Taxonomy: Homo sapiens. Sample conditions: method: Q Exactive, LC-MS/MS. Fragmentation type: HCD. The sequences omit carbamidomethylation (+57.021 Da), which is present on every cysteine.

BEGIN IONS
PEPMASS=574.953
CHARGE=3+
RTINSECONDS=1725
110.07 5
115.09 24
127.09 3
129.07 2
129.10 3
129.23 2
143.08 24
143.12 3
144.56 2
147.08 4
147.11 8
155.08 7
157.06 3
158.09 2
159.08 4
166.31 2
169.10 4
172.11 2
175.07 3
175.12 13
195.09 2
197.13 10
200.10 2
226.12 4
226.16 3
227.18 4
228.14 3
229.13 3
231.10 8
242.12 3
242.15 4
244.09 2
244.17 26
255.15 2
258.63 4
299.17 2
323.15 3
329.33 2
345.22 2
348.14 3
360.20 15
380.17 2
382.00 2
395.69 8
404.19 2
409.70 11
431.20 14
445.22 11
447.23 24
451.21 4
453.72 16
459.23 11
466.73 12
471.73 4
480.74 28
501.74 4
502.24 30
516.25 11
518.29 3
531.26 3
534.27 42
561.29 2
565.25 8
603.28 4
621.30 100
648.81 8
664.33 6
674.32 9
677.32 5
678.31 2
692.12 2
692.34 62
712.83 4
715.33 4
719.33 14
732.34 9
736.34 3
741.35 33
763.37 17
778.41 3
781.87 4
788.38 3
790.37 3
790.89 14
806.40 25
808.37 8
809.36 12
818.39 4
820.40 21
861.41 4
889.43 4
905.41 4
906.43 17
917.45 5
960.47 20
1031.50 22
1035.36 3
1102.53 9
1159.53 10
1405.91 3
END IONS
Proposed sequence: AAVGAGHGAGGPGAASSSGGAR
Probability correct: 0.99
Modified residues: none | Chemical formula: C68H111N27O26 | Bonds covered: 16 of 21
Fragment assignments: y(1)+ at 175.12, y(4)+ at 360.20, y(5)+ at 447.23, y(6)+ at 534.27, y(9)+ at 763.37, y(10)+ at 820.40, y(11)+ at 917.45, y(11)++ at 459.23, y(15)+ at 1159.53, y(16)++ at 648.81, y(17)++ at 677.32, y(18)++ at 712.83, y(19)++ at 741.35, y(20)++ at 790.89, b(2)+ at 143.08, b(3)+ at 242.15, b(4)+ at 299.17, b(9)+ at 692.34, b(11)+ at 806.40, b(13)+ at 960.47, b(13)++ at 480.74, b(14)+ at 1031.50, b(14)++ at 516.25, b(15)+ at 1102.53, y(1)-NH3+ at 158.09, y(2)-NH3+ at 229.13, y(6)-H2O++ at 258.63, y(7)-H2O+ at 603.28, y(8)-H2O+ at 674.32, y(19)-H2O++ at 732.34, y(20)-H2O++ at 781.87, b(11)-H2O+ at 788.38, b(13)-H2O++ at 471.73, a(2)+ at 115.09, internal GP-CO at 127.09, internal GA at 129.07, internal SS-CO at 147.08, internal GP at 155.08, internal SS-H2O at 157.06, internal AS at 159.08, internal SS at 175.07, internal GH at 195.09, internal GAA at 200.10, internal PGA at 226.12, internal AVG at 228.14, internal GAGH at 323.15, imm. H at 110.07